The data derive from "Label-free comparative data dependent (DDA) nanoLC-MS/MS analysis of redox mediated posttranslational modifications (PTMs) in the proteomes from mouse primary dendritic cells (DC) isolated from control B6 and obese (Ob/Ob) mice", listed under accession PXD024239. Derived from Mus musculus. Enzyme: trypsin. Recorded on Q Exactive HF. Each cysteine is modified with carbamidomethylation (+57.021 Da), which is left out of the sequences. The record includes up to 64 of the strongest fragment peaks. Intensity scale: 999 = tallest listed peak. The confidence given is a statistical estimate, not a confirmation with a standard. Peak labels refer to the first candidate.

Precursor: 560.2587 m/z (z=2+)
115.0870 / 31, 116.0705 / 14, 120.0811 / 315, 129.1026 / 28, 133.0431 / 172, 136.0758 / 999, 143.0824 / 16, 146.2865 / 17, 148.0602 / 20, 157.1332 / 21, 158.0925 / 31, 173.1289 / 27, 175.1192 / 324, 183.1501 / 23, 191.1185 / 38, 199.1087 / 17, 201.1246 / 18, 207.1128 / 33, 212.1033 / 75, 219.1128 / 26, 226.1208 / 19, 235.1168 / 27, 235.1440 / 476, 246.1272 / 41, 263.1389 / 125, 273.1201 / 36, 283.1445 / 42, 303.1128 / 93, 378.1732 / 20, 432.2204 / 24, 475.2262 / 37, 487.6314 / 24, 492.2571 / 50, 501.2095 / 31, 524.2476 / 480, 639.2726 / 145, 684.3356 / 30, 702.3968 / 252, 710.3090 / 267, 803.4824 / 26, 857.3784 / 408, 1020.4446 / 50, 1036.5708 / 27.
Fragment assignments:
  175.1192 y1
  524.2476 y4
  639.2726 y5
  710.3090 y6
  857.3784 y7
  1020.4446 y8
  263.1389 b2
  158.0925 y1-NH3
  273.1201 y2-NH3
  235.1440 a2
  191.1185 internal-FA-CO
  219.1128 internal-FA
  120.0811 F immonium
  136.0758 Y immonium
Ranking:
1. VYFADSFDR	0.99
PTMs: none | Calculated monoisotopic mass: 1118.5033 Da | Mass error: -0.4 ppm | Explained intensity: 75% | From protein: Calnexin (Canx, P35564) | Precursor neutral mass: 1118.503 Da | Specificity: one end was not made by the enzyme